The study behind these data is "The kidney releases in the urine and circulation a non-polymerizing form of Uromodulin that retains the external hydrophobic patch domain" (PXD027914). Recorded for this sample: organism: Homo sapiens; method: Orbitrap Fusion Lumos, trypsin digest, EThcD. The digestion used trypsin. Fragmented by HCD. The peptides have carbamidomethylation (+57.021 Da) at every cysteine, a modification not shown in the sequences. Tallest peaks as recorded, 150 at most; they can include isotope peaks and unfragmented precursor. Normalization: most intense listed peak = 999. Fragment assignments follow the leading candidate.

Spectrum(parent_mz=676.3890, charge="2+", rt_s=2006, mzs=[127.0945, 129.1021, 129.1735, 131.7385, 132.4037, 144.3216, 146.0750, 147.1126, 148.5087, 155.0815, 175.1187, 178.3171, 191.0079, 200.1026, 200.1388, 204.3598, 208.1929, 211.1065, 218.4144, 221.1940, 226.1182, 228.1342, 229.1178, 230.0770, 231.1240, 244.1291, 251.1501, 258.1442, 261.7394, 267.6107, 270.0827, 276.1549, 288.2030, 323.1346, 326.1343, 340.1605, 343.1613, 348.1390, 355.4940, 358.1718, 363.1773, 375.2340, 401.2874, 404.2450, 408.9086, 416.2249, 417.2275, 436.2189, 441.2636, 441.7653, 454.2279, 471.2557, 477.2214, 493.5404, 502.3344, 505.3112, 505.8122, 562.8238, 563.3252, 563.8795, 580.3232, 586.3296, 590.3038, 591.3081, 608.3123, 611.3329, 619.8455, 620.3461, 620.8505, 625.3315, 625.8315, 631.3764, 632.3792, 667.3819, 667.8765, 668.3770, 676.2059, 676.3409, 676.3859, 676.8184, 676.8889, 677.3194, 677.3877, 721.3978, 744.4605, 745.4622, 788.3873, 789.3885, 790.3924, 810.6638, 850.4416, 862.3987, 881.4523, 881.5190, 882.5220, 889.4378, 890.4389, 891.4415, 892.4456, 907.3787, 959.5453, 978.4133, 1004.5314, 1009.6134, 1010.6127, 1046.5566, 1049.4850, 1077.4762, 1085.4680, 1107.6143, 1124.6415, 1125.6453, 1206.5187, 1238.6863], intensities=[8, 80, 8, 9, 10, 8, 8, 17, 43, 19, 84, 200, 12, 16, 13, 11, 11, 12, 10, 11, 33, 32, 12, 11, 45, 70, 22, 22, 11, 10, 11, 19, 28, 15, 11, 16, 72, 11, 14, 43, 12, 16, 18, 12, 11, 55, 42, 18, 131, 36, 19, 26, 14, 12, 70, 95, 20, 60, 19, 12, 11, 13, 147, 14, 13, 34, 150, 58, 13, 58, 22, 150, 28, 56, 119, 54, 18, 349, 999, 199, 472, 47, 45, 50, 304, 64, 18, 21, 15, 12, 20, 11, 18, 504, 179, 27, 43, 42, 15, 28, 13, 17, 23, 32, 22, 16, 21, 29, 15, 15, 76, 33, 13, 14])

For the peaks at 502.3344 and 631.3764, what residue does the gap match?
The difference is 129.0420, which corresponds to glutamate (E), residue mass 129.0426.

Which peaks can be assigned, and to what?
175.12 [y1 +R], 288.20 [y2 +L], 401.29 [y3 +I], 502.33 [y4 +T], 631.38 [y5 +E], 744.46 [y6 +I], 881.52 [y7 +H], 441.26 [y7^2], 1009.61 [y8 +K], 505.31 [y8^2], 1124.64 [y9 +D], 562.82 [y9^2], 1238.69 [y10 +N], 619.85 [y10^2], 228.13 [b2 +IN], 343.16 [b3 +D], 471.26 [b4 +K], 608.31 [b5 +H], 721.40 [b6 +I], 850.44 [b7 +E], 1107.61 [y9-NH3], 611.33 [y10-NH3^2], 211.11 [b2-NH3], 326.13 [b3-NH3], 454.23 [b4-NH3], 590.30 [b5-H2O], 1046.56 [b9-H2O], 580.32 [b10-H2O^2], 200.14 [a2], 667.38 [precursor-H2O^2], 667.88 [precursor-NH3^2], 676.39 [precursor^2], 230.08 [int. ND], 244.13 [int. DK], 251.15 [int. HI], 358.17 [int. NDK], 441.77 [y7^2+i], 505.81 [y8^2+i], 563.33 [y9^2+i], 591.31 [b5-H2O+i], 620.35 [y10^2+i], 620.85 [y10^2+2i], 632.38 [y5+i], 668.38 [precursor-NH3^2+i], 676.89 [precursor^2+i], 677.39 [precursor^2+2i], 745.46 [y6+i], 882.52 [y7+i], 1010.61 [y8+i], 1125.65 [y9+i]

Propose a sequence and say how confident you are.
INDKHIETILR
Probability correct: 99%
Likely also present: AQM(+15.99)LTDSAVPGSR (2+, m/z 674.83): 200.10 [b2], 416.22 [y4], 586.33 [y6], 788.39 [y8], 889.44 [y9]